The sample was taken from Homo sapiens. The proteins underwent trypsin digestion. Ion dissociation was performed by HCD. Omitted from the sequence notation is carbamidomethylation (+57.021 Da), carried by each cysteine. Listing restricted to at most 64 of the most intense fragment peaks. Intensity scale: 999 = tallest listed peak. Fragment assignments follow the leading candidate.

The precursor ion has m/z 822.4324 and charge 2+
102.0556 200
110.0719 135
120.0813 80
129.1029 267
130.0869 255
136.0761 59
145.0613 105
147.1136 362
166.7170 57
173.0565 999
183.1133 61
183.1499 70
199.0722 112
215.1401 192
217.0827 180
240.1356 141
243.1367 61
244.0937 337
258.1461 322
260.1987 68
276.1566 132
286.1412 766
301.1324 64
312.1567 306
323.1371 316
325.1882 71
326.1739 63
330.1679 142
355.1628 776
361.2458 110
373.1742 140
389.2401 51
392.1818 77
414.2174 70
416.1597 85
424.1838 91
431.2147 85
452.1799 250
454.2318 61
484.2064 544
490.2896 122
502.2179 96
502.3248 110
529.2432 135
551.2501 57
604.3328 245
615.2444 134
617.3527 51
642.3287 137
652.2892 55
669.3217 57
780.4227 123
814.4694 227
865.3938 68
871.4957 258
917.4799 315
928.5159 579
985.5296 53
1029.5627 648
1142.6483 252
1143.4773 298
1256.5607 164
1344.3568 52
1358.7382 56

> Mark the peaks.
147.1136: y1 +K, 260.1987: y2 +L, 361.2458: y3 +T, 490.2896: y4 +E, 604.3328: y5 +N, 814.4694: y7 +PI, 871.4957: y8 +G, 928.5159: y9 +G, 1029.5627: y10 +T, 1142.6483: y11 +I, 173.0565: b1 +[+43.0058]-E, 286.1412: b2 +I, 373.1742: b3 +S, 502.2179: b4 +E, 129.1029: y1-H2O, 130.0869: y1-NH3, 355.1628: b3-H2O, 484.2064: b4-H2O, 145.0613: a1, 258.1461: a2, 199.0722: int. SE-H2O, 215.1401: int. IT, 217.0827: int. SE, 243.1367: int. EI, 244.0937: int. NE, 312.1567: int. ISE-H2O, 325.1882: int. PIN, 330.1679: int. ISE, 431.2147: int. SEIT, 454.2318: int. PINE, 102.0556: immonium E

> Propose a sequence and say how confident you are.
[+43.0058]-EISEITGGPINETLK (firm)

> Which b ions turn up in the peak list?
b1, b2, b3 and b4.

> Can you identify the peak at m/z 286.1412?
The peak at m/z 286.1412 is the ion b2, which here means the first 2 residues (EI), charge 1+.

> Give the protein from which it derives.
Malonyl-CoA decarboxylase, mitochondrial (MLYCD, O95822), residues 362 to 376.